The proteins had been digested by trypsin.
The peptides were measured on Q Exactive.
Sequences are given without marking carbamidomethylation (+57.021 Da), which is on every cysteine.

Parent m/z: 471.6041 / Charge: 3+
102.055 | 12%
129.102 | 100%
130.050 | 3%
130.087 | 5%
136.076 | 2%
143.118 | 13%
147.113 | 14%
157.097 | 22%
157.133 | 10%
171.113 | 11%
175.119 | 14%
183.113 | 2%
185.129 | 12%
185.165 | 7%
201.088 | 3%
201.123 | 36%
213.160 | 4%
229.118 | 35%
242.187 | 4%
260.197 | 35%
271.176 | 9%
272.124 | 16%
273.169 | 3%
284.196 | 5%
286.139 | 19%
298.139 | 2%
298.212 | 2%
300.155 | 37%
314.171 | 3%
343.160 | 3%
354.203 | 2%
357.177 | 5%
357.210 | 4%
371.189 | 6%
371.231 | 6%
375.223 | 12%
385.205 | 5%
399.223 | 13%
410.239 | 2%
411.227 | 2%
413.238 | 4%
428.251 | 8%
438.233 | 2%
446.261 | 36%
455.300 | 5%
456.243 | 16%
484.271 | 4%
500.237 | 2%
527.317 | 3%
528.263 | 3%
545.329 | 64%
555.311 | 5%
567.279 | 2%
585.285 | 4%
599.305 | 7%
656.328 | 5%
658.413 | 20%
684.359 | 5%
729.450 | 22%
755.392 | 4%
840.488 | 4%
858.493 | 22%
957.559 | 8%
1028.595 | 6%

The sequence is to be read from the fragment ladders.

Converting the precursor at m/z 471.6041 (3+) to neutral mass gives 1411.790 Da.

From the C-terminus, the y series, with water plus one proton (19.018) as its origin:
y1 147.113: +128.095 = K
y2 260.197: +113.084 = L/I
y3 375.223: +115.026 = D
y4 446.261: +71.038 = A
y5 545.329: +99.068 = V
y6 658.413: +113.084 = L/I
y7 729.450: +71.037 = A
y8 858.493: +129.043 = E
y9 957.559: +99.066 = V
y10 1028.595: +71.036 = A
Final y -> MH+: 384.20 = an unresolved gap

Reading the b ions from the N-terminus, with a proton (1.007) as the start:
b? 157.097: +156.090 = possibly R, or G + V (order not shown)
b? 272.124: +115.027 = D
b? 385.205: +113.081 = L/I
b? 456.243: +71.038 = A
b? 555.311: +99.068 = V
b? 684.359: +129.048 = E
b? 755.392: +71.033 = A

The steps fix <gap 156.090>DLAVEALVADLK, where a mass stands for residues that they leave open. L stands for leucine or isoleucine, which have the same mass.

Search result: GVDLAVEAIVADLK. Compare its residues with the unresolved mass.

Gap 156.090 -> GV (156.090)
Calculated mass 1411.792 Da; observed 1411.790 Da.

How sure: 99%
Matched peaks:
| m/z | ion |
|---|---|
| 129.102 | a2 |
| 545.329 | y5 |
| 300.155 | internal-DLA |
| 446.261 | y4 |
| 201.123 | internal-DL-CO |
| 229.118 | internal-DL |
| 260.197 | y2 |
| 157.097 | b2 |
| 729.450 | y7 |
| 858.493 | y8 |
| 658.413 | y6 |
| 286.139 | internal-VAD |
| 456.243 | b5 |
| 272.124 | b3 |
| 147.113 | y1 |
| 143.118 | internal-AV-CO |
| 399.223 | internal-VDLA |
| 185.129 | internal-LA |
| 375.223 | y3 |
| 102.055 | imm(E) |
| 171.113 | internal-AV |
| 157.133 | internal-LA-CO |
| 957.559 | y9 |
| 428.251 | y4-H2O |
| 185.165 | internal-IV-CO |
| 1028.595 | y10 |
| 371.189 | internal-AVEA |
| 130.087 | y1-NH3 |
| 555.311 | b6 |
| 284.196 | internal-LAV |
| 385.205 | b4 |
| 684.359 | b7 |
| 413.238 | internal-LAVE |
| 755.392 | b8 |
| 213.160 | internal-IV |
| 840.488 | y8-H2O |
| 357.210 | y3-H2O |
| 242.187 | y2-H2O |
| 201.088 | internal-EA |
| 314.171 | internal-EAI |
| 527.317 | y5-H2O |
| 273.169 | y5++ |
| 438.233 | b5-H2O |